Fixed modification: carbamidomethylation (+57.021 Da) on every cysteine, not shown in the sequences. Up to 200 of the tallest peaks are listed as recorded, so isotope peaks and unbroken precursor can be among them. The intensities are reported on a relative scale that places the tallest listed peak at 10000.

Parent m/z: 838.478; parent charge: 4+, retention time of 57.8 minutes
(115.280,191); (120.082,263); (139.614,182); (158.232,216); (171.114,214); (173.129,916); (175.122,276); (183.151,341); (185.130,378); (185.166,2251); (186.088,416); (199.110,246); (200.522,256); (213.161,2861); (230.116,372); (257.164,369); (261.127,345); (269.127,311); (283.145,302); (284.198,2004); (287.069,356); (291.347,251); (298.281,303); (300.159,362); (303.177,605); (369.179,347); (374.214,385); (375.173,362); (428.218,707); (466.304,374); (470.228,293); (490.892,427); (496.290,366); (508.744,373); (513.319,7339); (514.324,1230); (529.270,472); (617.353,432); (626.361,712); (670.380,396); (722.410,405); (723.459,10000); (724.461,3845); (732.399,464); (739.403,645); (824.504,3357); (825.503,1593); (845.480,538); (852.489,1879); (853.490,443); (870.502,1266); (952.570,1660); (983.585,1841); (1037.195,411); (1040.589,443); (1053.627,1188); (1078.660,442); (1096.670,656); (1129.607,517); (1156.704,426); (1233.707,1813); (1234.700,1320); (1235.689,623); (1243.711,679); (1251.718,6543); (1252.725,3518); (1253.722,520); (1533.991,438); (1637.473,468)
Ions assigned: y1 = 175.122 | y2 = 303.177 | y4 = 513.319 | y4++ = 257.164 | y6 = 723.459 | y7 = 824.504 | y8 = 952.570 | y9 = 1053.627 | y11 = 1251.718 | y11++ = 626.361 | b2 = 213.161 | b3 = 284.198 | b7 = 670.380 | b9 = 870.502 | b10 = 983.585 | b11 = 1096.670 | b12 = 1243.711 | y4-NH3 = 496.290 | y11-H2O = 1233.707 | y11-H2O++ = 617.353 | b8-H2O = 739.403 | b9-H2O = 852.489 | b11-H2O = 1078.660 | a2 = 185.166 | TP-CO internal = 171.114 | LA internal = 185.130 | QG internal = 186.088 | TP internal = 199.110 | TQ internal = 230.116 | LM[+15.9949] internal = 261.127 | ALD internal = 300.159 | LLM[+15.9949] internal = 374.214 | M[+15.9949]VQ internal = 375.173 | PTTQ internal = 428.218 | PTTQT internal = 529.270 | y4 13C = 514.324 | y6 13C = 724.461 | y7 13C = 825.503 | b9-H2O 13C = 853.490 | y11-H2O 13C = 1234.700 | y11 13C = 1252.725 | y11 13C2 = 1253.722
Top candidate: VLALDSASILLM[+15.9949]VQGTVIASTPTTQTPIPLQR, probable, 90%
Mods: oxidation on M12
Molecular formula: C148H256N38O47S
Theoretical neutral mass: 3349.8531 Da
Intensity explained: 86%
Bonds covered: 15 of 31
From protein: Mannose-6-phosphate isomerase (MPI, P34949)
Location: 361-392
Species: Homo sapiens
Neutral mass: 3349.883 Da

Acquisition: The sample under study is from Homo sapiens. Proteins were cut into peptides with trypsin. Peptide fragmentation: HCD.